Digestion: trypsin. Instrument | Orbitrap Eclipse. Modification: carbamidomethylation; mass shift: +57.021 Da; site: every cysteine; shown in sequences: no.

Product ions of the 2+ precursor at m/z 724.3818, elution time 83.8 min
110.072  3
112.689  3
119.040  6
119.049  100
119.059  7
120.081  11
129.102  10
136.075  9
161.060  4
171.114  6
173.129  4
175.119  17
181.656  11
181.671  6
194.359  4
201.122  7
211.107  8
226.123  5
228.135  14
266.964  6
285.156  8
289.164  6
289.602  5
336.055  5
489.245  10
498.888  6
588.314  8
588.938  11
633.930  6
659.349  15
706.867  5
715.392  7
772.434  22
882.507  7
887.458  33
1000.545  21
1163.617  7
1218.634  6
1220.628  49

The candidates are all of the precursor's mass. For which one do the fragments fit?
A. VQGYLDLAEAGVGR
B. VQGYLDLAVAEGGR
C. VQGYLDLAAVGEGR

Option B, VQGYLDLAVAEGGR. Count the b and y ions that match: 10 for A, 12 for B and 10 for C.

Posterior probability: 99%
Assignments: y1 (175.119), y3 (289.164), y5 (489.245), y6 (588.314), y7 (659.349), y8 (772.434), y9 (887.458), y10 (1000.545), y11 (1163.617), y12 (1220.628), b2 (228.135), b3 (285.156), b2-NH3 (211.107), internal AV (171.114), immonium Y (136.075)